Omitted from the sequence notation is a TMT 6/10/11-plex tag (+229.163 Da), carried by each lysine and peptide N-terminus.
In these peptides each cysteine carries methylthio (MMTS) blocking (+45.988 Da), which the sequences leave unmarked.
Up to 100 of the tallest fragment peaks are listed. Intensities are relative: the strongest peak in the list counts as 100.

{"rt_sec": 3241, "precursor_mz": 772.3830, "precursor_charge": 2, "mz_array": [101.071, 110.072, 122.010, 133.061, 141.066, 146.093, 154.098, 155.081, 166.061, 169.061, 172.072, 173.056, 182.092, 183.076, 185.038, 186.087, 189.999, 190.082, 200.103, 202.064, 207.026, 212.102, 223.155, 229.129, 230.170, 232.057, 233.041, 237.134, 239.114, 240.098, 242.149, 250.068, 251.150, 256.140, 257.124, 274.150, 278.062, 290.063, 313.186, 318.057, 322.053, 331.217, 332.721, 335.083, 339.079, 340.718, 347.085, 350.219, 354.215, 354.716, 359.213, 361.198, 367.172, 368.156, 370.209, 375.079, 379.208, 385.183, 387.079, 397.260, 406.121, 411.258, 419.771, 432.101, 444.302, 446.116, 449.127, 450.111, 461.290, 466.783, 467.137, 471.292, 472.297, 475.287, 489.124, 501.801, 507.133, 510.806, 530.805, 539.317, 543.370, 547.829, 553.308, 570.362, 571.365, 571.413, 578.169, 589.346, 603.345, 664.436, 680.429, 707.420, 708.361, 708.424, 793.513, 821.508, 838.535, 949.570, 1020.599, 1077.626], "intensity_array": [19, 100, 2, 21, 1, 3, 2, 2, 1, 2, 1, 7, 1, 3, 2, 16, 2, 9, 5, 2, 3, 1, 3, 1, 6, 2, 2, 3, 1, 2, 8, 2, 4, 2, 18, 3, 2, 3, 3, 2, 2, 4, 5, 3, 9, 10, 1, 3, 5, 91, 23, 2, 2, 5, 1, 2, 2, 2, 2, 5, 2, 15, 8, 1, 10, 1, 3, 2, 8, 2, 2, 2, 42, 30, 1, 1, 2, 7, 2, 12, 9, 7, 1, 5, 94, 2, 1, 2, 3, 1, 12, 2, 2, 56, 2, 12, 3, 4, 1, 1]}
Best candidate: EIVHLQAGQCGN, tentative / EIVHIQAGQCGN, tentative
The I/L forms fit the peaks equally well.
Observed mass: 1542.751 Da
Ion assignments, taking the likeliest candidate: 110.072 [immonium H]; 571.365 [b(3)]; 708.424 [b(4)]; 472.297 [b(2)]; 475.287 [b(6)²⁺]; 359.213 [b(1)]; 133.061 [y(1)]; 101.071 [immonium Q]; 257.124 [internal QAG]; 186.087 [internal GQ]; 539.317 [b(8)²⁺]; 680.429 [a(4)]; 821.508 [b(5)]; 444.302 [a(2)]; 190.082 [y(2)]; 543.370 [a(3)]; 339.079 [y(3)]; 242.149 [internal LQ]; 510.806 [b(7)²⁺]; 173.056 [y(2)-NH3]; 230.170 [whole tag]; 200.103 [internal QA]; 331.217 [a(1)]; 949.570 [b(6)]; 251.150 [internal HL]; 223.155 [internal HL-CO]; 207.026 [internal CG]; 603.345 [b(9)²⁺]; 313.186 [internal LQA]; 237.134 [internal VH]; 335.083 [internal GQC]; 449.127 [y(4)-H2O]; 350.219 [internal IVH]; 322.053 [y(3)-NH3]; 507.133 [y(5)-NH3]; 379.208 [internal HLQ]; 385.183 [internal QAGQ]; 278.062 [internal QC]; 530.805 [b(8)-NH3²⁺]; 250.068 [internal QC-CO]; 467.137 [y(4)]; 793.513 [a(5)]; 406.121 [internal AGQC]; 450.111 [y(4)-NH3]; 578.169 [y(6)-NH3]; 370.209 [internal LQAG]; 1020.599 [b(7)]; 501.801 [b(7)-H2O²⁺]; 172.072 [y(2)-H2O]; 1077.626 [b(8)]

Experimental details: Sample from Oryctolagus cuniculus. Recorded for this sample: strain: New Zealand White; material: left ventricular myocardium; tmt channels: daunorubicin-treated and saline control, 3 animals each. Protease used: trypsin. Fragment spectra were generated by HCD and measured on Q Exactive.